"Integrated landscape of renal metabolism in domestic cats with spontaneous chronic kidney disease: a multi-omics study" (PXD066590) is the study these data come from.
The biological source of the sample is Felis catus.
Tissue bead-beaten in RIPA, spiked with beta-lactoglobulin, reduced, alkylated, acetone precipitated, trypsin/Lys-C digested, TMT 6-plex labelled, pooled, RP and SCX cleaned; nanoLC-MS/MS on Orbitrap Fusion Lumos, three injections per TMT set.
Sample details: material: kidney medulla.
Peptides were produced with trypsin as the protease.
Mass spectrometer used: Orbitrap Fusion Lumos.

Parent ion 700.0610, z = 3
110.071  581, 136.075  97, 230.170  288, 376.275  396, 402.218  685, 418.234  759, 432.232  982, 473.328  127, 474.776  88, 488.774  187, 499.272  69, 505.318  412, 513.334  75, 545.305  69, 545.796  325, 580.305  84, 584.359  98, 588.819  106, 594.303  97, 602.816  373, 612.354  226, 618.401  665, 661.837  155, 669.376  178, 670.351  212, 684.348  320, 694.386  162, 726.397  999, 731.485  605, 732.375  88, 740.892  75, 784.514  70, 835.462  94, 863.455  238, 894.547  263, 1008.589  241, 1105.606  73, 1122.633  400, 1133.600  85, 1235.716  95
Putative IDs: {"(+229.16)-GDPIGGHINNYLLEK(+229.16)": "99%"}
PTMs: a TMT 6/10/11-plex tag on the N-terminus and a TMT 6/10/11-plex tag on K15
Calculated mass: 2097.1624 Da
Precursor error: -0.6 ppm
Matched intensity: 84%
Bonds covered: 13 of 14
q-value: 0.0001
Species: Felis catus
Observed mass: 2097.161 Da
Stretches of unproven order: G1-D2
What each peak is: y1 at 376.275; y2 at 505.318; y3 at 618.401; y4 at 731.485; y5 at 894.547; y6 at 1008.589; y7 at 1122.633; y8 at 1235.716; b2 at 402.218; b3 at 499.272; b4 at 612.354; b5 at 669.376; b6 at 726.397; b7 at 863.455; b7++ at 432.232; b8++ at 488.774; b9++ at 545.796; b10++ at 602.816; b11++ at 684.348; b12++ at 740.892; y7-NH3 at 1105.606; b10-NH3++ at 594.303; b12-NH3++ at 732.375; a4 at 584.359; a7 at 835.462; precursor-NH3+++ at 694.386; imm. H at 110.071; imm. Y at 136.075; tag ion at 230.170